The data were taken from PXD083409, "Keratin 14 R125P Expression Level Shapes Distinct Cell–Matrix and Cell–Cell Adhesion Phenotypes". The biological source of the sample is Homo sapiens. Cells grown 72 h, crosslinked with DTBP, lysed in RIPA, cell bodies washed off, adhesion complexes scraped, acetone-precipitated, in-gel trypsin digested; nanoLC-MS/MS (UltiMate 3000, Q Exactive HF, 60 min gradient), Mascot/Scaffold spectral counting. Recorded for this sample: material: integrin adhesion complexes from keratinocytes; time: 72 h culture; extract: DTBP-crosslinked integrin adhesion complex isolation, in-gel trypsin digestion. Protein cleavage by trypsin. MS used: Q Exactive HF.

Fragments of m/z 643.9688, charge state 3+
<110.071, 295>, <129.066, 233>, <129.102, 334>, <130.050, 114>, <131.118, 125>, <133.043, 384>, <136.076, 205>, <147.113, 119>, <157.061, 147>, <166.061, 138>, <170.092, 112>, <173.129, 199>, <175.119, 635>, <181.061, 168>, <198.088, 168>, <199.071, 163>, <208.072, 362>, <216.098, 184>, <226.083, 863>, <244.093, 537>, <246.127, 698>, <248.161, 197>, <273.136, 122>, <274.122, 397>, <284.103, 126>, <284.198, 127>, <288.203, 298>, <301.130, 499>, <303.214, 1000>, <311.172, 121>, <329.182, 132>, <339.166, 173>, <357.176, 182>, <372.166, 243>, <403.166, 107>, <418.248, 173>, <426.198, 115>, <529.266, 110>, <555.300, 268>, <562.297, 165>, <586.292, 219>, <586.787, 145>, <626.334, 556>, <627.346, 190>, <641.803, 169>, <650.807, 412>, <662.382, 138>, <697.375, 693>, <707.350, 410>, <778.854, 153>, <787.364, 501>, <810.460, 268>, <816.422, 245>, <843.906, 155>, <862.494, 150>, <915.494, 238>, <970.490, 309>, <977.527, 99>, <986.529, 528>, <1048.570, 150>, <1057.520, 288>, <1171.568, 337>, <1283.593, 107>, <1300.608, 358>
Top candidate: (ac)-NSLC(cam)IENSC(cam)IAAHDKR
Confidence in the match: fairly high
Modifications: acetylation on the N-terminus, carbamidomethylation on C4 and carbamidomethylation on C9
Precursor mass error: +0.7 ppm
Explained intensity: 63%
Protein match: Transforming growth factor-beta-induced protein ig-h3 (TGFBI, Q15582)
Protein positions: 470-485
Precursor neutral mass: 1928.885 Da
Residues whose order the peaks leave open: H13-D14
Assignments: y(2) = 303.21; b(2)-H2O = 226.08; int(LC(cam)-CO) = 246.13; y(6) = 697.38; y(1) = 175.12; y(5) = 626.33; b(2) = 244.09; y(13)^2 = 787.36; y(11)^2 = 650.81; y(12)^2 = 707.35; int(LC(cam)) = 274.12; Imm-C(cam) = 133.04; y(11) = 1300.61; y(10) = 1171.57; y(8) = 970.49; Imm-H = 110.07; y(9) = 1057.52; y(4) = 555.30; y(7) = 810.46; a(1) = 129.07; a(2) = 216.10; b(3) = 357.18; b(3)-H2O = 339.17; y(11)-H2O^2 = 641.80; y(14)^2 = 843.91; y(13)-NH3^2 = 778.85; b(1) = 157.06; a(3) = 329.18; y(9)^2 = 529.27; int(C(cam)IE) = 403.17; y(11)-NH3 = 1283.59